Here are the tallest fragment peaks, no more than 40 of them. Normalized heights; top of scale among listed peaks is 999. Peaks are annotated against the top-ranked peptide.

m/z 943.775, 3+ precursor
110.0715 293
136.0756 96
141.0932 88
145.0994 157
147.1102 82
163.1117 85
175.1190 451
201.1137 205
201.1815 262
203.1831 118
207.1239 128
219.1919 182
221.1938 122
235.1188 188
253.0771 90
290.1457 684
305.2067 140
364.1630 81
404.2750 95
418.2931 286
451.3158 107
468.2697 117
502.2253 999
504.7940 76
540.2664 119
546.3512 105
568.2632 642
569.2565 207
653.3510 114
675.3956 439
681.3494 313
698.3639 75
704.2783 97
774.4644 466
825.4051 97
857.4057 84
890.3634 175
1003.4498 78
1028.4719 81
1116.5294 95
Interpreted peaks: 175.1190 y1 +R, 290.1457 y2 +D, 502.2253 y4 +PD, 704.2783 y6 +SD, 890.3634 y7 +W, 1003.4498 y8 +L, 1116.5294 y9 +L, 418.2931 b1 +(+304.21)-L, 546.3512 b2 +Q, 675.3956 b3 +E, 774.4644 b4 +V, 504.7940 b6^2 +PH, 857.4057 b12^2, 207.1239 PH-CO internal, 235.1188 PH internal, 364.1630 PHE internal, 110.0715 immonium H
Possible identities:
#1 (+304.21)-LQEVPHEGPM(+15.99)C(+57.02)DLLWSDPDDR (0.99)
Modified residues: an iTRAQ 8-plex tag on the N-terminus, oxidation on M10 and carbamidomethylation on C11
Molecular formula: C114[13C]7H185N32[15N]O41S2
Matched intensity: 57%
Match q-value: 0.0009
Protein match: Serine/threonine-protein phosphatase (C7M84_008965, A0A423T888)
Measured neutral mass: 2828.303 Da

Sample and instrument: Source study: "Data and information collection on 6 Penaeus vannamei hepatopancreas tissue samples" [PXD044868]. The analysed material came from Penaeus vannamei. Experimental condition: material: hepatopancreas; treatment: white spot syndrome virus infection; time: 12 h post infection. The enzyme used for digestion was trypsin. The peptides were measured on Q Exactive HF.